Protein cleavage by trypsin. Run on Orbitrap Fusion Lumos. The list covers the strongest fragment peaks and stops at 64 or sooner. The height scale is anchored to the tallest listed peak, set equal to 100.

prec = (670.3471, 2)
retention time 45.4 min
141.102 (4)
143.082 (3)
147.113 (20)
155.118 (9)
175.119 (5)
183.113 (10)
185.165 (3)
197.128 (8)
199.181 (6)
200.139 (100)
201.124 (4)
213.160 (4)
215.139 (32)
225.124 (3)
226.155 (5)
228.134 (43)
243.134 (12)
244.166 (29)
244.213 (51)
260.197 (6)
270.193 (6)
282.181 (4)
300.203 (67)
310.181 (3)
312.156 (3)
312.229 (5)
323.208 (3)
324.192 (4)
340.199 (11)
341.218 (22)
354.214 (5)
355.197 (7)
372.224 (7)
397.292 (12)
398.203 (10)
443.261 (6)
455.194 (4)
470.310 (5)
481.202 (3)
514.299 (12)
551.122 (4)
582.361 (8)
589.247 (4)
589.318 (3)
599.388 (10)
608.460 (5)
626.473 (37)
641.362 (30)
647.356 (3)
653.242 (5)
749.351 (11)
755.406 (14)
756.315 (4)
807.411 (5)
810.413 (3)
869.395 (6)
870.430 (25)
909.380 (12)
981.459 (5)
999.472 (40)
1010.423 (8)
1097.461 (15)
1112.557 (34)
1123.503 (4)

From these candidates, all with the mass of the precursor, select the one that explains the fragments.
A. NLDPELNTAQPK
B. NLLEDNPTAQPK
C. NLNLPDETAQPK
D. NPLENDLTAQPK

The answer is NLLEDNPTAQPK, option B.

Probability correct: 99%
Interpreted peaks: y1 = 147.113, a2 = 200.139, y2-18 = 226.155, b2 = 228.134, y2 = 244.166, b3-18 = 323.208, b3-17 = 324.192, b3 = 341.218, y3-18 = 354.214, y3-17 = 355.197, y3 = 372.224, PTAQ internal = 398.203, y4 = 443.261, y6 = 641.362, y7 = 755.406, y8 = 870.430, y9-18 = 981.459, y9 = 999.472, y10 = 1112.557
Probable second peptide in the scan: ELSTC[+57.0215]C[+57.0215]DDVLK, charge 2, m/z 670.30; its peaks: b2 = 243.134, y2 = 260.197, y5 = 589.318, y6 = 749.351, y7 = 909.380, y8 = 1010.423, y9 = 1097.461